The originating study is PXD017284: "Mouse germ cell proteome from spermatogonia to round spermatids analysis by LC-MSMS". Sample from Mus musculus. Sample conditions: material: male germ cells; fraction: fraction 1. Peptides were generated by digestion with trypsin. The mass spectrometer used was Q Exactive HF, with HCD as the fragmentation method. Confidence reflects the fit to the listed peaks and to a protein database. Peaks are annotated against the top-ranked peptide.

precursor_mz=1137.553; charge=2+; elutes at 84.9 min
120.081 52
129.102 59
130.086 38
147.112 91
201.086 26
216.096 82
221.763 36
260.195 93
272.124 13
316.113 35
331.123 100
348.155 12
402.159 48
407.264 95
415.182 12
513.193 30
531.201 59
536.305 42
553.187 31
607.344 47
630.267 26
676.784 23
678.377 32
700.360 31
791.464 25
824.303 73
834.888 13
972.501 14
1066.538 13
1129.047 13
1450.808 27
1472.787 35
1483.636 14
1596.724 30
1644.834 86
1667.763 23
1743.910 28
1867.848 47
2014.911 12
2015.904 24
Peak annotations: 147.112 is y1 | 260.195 is y2 | 407.264 is y3 | 536.305 is y4 | 607.344 is y5 | 678.377 is y6 | 791.464 is y7 | 1450.808 is y14 | 1644.834 is y16 | 1743.910 is y17 | 972.501 is y19++ | 216.096 is b2 | 331.123 is b3 | 402.159 is b4 | 531.201 is b5 | 630.267 is b6 | 824.303 is b8 | 1483.636 is b15 | 1596.724 is b16 | 1667.763 is b17 | 1867.848 is b19 | 2014.911 is b20 | 129.102 is y1-H2O | 130.086 is y1-NH3 | 513.193 is b5-H2O | 1129.047 is parent-NH3++ | 201.086 is int(AE) | 272.124 is int(AAE) | 316.113 is int(DAE) | 348.155 is int(AEF) | 415.182 is int(DAEV) | 120.081 is imm. F | 2015.904 is b20 iso1
Ranking:
* SQDAEVGDGTTSVTLLAAEFLK with a sodium ion in place of a proton (+21.982 Da) (unlocalised) (confidence 90%)
Measured neutral mass: 2273.091 Da